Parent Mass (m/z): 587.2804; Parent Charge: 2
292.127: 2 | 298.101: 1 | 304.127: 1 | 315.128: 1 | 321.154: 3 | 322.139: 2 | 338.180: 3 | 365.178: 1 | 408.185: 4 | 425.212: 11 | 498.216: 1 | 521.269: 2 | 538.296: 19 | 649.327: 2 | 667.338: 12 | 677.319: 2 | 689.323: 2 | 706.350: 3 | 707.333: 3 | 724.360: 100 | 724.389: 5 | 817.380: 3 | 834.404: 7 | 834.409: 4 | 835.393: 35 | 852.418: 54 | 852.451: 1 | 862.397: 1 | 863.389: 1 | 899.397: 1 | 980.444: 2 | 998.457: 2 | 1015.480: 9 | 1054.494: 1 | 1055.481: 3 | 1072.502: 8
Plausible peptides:
1. TGYQGELSYR (secure)
Mass error: +0.0 ppm
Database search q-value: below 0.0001
Precursor neutral mass: 1172.546 Da
Matched peaks:
292.127: 2 [internal-YQ] | 298.101: 1 [?] | 304.127: 1 [b3-H2O] | 315.128: 1 [internal-QGE] | 321.154: 3 [y2-NH3] | 322.139: 2 [b3] | 338.180: 3 [y2] | 365.178: 1 [?] | 408.185: 4 [y3-NH3] | 425.212: 11 [y3] | 498.216: 1 [?] | 521.269: 2 [y4-NH3] | 538.296: 19 [y4] | 649.327: 2 [y5-H2O] | 667.338: 12 [y5] | 677.319: 2 [?] | 689.323: 2 [?] | 706.350: 3 [y6-H2O] | 707.333: 3 [y6-NH3] | 724.360: 100 [y6] | 724.389: 5 [?] | 817.380: 3 [?] | 834.404: 7 [?] | 834.409: 4 [y7-H2O] | 835.393: 35 [y7-NH3] | 852.418: 54 [y7] | 852.451: 1 [?] | 862.397: 1 [?] | 863.389: 1 [?] | 899.397: 1 [?] | 980.444: 2 [?] | 998.457: 2 [y8-NH3] | 1015.480: 9 [y8] | 1054.494: 1 [y9-H2O] | 1055.481: 3 [y9-NH3] | 1072.502: 8 [y9]

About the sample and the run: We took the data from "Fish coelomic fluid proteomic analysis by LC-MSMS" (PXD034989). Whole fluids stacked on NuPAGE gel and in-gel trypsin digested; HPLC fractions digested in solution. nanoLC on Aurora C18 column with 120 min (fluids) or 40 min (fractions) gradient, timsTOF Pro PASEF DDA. Proteolysis: trypsin. Acquisition instrument: timsTOF Pro.